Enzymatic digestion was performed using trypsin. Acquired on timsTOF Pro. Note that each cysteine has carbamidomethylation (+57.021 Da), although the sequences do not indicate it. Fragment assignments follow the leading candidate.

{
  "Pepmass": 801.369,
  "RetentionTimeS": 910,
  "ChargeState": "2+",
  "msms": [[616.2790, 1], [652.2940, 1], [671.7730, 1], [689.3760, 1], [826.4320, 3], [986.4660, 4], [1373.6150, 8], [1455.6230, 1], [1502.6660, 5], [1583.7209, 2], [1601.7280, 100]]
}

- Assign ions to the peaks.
  y6+ (689.3760); y7+ (826.4320); y8+ (986.4660); y12+ (1373.6150); y13+ (1502.6660); b6+ (616.2790); b12++ (671.7730); b13+ (1455.6230); prec+ (1601.7280)

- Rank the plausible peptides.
  VEACGVCHSDNLLK, probability 99%

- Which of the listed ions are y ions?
  y6, y7, y8, y12 and y13.